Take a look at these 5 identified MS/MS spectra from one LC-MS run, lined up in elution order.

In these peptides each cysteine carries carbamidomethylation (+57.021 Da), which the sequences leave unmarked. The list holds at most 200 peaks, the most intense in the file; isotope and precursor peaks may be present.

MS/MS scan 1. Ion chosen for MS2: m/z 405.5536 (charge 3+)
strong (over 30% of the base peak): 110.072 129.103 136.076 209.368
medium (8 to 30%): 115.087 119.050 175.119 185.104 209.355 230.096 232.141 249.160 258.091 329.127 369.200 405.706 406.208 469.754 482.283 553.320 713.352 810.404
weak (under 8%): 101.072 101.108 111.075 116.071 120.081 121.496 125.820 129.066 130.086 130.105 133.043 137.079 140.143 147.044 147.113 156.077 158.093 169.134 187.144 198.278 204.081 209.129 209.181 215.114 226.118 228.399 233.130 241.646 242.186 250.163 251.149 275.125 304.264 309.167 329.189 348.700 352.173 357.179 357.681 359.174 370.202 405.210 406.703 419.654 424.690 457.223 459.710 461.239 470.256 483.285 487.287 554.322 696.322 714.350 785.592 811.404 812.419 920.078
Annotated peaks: {"101.108": "imm K", "110.072": "imm H", "111.075": "imm H iso1", "133.043": "imm C(cam)", "136.076": "imm Y", "137.079": "imm Y iso1", "158.093": "y1-NH3", "175.119": "y1", "185.104": "y3²⁺", "215.114": "y2-NH3", "230.096": "int PC-CO", "232.141": "y2", "233.130": "y4-NH3²⁺", "241.646": "y4²⁺", "242.186": "int IK", "249.160": "a2", "250.163": "a2 iso1", "251.149": "int LH", "258.091": "int PC", "329.127": "int PCA", "352.173": "y3-NH3", "357.179": "y6²⁺", "357.681": "y6²⁺ iso1", "369.200": "y3", "370.202": "y3 iso1", "457.223": "int KPCA", "461.239": "y8-NH3²⁺", "469.754": "y8²⁺", "470.256": "y8²⁺ iso1", "482.283": "y4", "483.285": "y4 iso1", "553.320": "y5", "554.322": "y5 iso1", "696.322": "y6-NH3", "713.352": "y6", "714.350": "y6 iso1", "810.404": "y7", "811.404": "y7 iso1"}
Rank 1: YIKPCALHGR
Assignment confidence: 99%
Alternative assignments: nothing close

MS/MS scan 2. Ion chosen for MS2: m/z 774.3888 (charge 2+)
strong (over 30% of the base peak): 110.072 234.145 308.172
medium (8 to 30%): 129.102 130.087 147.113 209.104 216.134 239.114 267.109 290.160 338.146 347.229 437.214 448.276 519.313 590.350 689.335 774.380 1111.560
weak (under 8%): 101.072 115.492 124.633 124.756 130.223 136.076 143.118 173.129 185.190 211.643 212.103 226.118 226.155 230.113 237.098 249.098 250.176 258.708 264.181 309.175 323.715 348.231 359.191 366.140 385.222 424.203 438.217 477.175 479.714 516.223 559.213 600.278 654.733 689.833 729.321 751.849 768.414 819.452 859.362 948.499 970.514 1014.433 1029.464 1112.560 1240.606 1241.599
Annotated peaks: {"101.072": "imm Q", "110.072": "imm H", "129.102": "y1-H2O", "130.087": "y1-NH3", "136.076": "imm Y", "143.118": "a2", "147.113": "y1", "209.104": "int AH", "212.103": "int TQ-H2O", "216.134": "y2-H2O", "230.113": "int TQ", "234.145": "y2", "239.114": "int HE-CO", "249.098": "int HE-H2O", "267.109": "int HE", "290.160": "b3-H2O", "308.172": "b3", "309.175": "b3 iso1", "338.146": "int AHE", "347.229": "y3", "348.231": "y3 iso1", "437.214": "b4", "438.217": "b4 iso1", "448.276": "y4", "479.714": "b8²⁺", "519.313": "y5", "559.213": "int HEYE", "590.350": "y6", "600.278": "b5", "689.335": "y12²⁺", "689.833": "y12²⁺ iso1", "729.321": "b6", "819.452": "y8", "948.499": "y9", "1029.464": "b9", "1111.560": "y10", "1112.560": "y10 iso1", "1240.606": "y11", "1241.599": "y11 iso1"}
Rank 1: VAHEYETQAATLSK
Assignment confidence: 99%
Alternative assignments: nothing close

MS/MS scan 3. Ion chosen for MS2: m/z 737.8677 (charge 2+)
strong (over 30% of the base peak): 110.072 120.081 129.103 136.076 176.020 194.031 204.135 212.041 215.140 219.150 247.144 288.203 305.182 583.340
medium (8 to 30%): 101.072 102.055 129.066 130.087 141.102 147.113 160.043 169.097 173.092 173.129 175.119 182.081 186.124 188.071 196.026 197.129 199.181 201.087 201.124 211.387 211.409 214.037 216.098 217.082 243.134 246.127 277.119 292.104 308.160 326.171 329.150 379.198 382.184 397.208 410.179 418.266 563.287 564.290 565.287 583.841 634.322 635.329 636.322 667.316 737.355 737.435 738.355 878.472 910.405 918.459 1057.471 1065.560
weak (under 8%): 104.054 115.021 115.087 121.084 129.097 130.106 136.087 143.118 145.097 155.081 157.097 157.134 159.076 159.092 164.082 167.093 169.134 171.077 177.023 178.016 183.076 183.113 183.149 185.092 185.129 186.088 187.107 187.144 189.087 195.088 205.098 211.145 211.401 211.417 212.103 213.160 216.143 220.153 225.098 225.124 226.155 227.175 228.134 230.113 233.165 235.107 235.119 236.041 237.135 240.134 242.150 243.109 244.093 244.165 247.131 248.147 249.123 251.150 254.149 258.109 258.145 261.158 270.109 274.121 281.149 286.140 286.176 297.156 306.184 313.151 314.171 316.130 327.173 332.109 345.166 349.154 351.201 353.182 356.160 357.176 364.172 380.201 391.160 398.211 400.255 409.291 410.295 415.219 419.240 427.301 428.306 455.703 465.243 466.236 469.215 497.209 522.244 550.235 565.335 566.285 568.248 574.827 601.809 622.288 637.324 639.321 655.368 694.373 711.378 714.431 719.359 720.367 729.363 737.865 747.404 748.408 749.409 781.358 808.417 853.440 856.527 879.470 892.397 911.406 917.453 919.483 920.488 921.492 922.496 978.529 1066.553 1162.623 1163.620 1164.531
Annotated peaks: {"101.072": "a2", "102.055": "imm E", "110.072": "imm H", "120.081": "imm F", "121.084": "imm F iso1", "129.066": "b2", "129.103": "y1-H2O", "130.087": "y1-NH3", "130.106": "y1-H2O iso1", "147.113": "y1", "186.124": "y2-H2O", "187.107": "y2-NH3", "204.135": "y2", "216.098": "b3", "240.134": "int SAV-H2O", "258.145": "int SAV", "305.182": "y3", "306.184": "y3 iso1", "382.184": "a5", "391.160": "int NEF", "400.255": "y4-H2O", "410.179": "b5", "418.266": "y4", "455.703": "b10²⁺", "469.215": "a6", "497.209": "b6", "550.235": "b7-H2O", "565.335": "y5", "568.248": "b7", "601.809": "y11²⁺", "639.321": "a8", "667.316": "b8", "694.373": "y6", "737.865": "precursor²⁺", "781.358": "b9", "808.417": "y7", "892.397": "b10-H2O", "910.405": "b10", "911.406": "b10 iso1", "978.529": "y9", "1057.471": "b11", "1065.560": "y10"}
Rank 1: AGSGHSAVNEFLTGK
Assignment confidence: 99%
Alternative assignments: nothing close

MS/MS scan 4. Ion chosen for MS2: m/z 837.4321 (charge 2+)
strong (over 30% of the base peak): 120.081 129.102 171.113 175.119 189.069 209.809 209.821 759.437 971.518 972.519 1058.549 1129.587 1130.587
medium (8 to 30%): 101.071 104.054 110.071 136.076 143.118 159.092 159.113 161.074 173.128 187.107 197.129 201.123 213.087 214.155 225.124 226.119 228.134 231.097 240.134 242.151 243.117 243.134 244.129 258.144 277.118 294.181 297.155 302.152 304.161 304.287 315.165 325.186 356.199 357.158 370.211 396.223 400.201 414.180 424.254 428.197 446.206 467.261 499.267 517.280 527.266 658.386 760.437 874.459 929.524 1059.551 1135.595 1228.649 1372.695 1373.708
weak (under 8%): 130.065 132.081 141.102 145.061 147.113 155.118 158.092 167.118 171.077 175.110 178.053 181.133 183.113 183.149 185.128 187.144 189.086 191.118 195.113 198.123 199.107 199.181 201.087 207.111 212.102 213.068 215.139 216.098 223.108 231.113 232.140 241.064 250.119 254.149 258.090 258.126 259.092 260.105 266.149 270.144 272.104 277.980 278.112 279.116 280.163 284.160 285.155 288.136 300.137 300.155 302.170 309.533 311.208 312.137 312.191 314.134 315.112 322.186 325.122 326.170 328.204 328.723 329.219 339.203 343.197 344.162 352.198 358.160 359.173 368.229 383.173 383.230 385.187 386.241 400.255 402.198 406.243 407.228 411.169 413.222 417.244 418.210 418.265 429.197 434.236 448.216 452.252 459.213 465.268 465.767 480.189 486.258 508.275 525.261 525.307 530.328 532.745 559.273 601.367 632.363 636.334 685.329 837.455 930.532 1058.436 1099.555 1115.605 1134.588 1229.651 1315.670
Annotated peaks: {"104.054": "imm M", "158.092": "y1-NH3", "161.074": "a2", "175.119": "y1", "189.069": "b2", "226.119": "int GSV-H2O", "228.134": "int GLG", "240.134": "int LGS-H2O", "242.151": "int GAL", "244.129": "int GSV", "258.144": "int LGS", "302.152": "b3", "304.161": "y2", "314.134": "int PDT", "315.165": "int GLGS", "343.197": "int TGAL", "359.173": "b4", "417.244": "y3", "418.210": "a5", "428.197": "b5-H2O", "429.197": "b5-H2O iso1", "446.206": "b5", "486.258": "y9²⁺", "527.266": "b6-H2O", "530.328": "y4", "601.367": "y5", "658.386": "y6", "685.329": "b8-H2O", "759.437": "y7", "760.437": "y7 iso1", "874.459": "y8", "971.518": "y9", "972.519": "y9 iso1", "1058.549": "y10", "1059.551": "y10 iso1", "1129.587": "y11", "1130.587": "y11 iso1", "1228.649": "y12", "1229.651": "y12 iso1", "1315.670": "y13", "1372.695": "y14", "1373.708": "y14 iso1"}
Rank 1: MGLGSVASPDTGALLER
Assignment confidence: 99%
Alternative assignments: nothing close

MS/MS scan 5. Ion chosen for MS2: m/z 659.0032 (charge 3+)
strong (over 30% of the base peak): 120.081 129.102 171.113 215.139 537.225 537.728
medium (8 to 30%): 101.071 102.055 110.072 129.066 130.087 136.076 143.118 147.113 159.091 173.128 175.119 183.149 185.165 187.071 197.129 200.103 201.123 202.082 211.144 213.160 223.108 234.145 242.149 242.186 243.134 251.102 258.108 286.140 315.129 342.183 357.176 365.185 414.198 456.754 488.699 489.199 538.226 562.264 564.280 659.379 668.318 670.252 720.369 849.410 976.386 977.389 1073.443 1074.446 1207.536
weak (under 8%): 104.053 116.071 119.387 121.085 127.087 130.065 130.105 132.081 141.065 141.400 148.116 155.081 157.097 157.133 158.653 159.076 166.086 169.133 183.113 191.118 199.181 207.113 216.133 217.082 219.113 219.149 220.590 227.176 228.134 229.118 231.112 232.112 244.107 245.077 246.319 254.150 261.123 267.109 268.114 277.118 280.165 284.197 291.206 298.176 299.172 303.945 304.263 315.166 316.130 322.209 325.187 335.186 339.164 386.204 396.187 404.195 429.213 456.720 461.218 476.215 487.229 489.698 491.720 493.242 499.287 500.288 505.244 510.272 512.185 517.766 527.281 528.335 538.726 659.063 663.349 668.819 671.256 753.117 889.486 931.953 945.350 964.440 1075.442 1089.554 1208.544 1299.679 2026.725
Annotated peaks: {"101.071": "imm Q", "102.055": "imm E", "104.053": "imm M", "129.102": "y1-H2O", "130.087": "y1-NH3", "130.105": "y1-H2O iso1", "143.118": "a2", "147.113": "y1", "148.116": "y1 iso1", "159.091": "imm W", "171.113": "b2", "216.133": "y2-H2O", "228.134": "int GVA", "234.145": "y2", "242.149": "b3", "258.108": "int AGE", "286.140": "int GEV", "299.172": "b4", "315.129": "int GAGE", "316.130": "int GAGE iso1", "357.176": "int AGEV", "365.185": "y3", "476.215": "y4-NH3", "487.229": "int KGWD", "493.242": "y4", "499.287": "a6", "500.288": "a6 iso1", "527.281": "b6", "564.280": "y5", "663.349": "y6", "668.318": "y12²⁺", "668.819": "y12²⁺ iso1", "720.369": "y7", "849.410": "y8", "964.440": "y9", "1207.536": "y11", "1208.544": "y11 iso1"}
Rank 1: LGAGEVIKGWDEGVAQMSK
Assignment confidence: 99%
Alternative assignments: nothing close

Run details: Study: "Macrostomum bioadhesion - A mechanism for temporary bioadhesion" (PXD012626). The origin of the sample is Macrostomum lignano. Experimental condition: strain: DV1. Proteolytic enzyme: trypsin. Instrument: Q Exactive, HCD.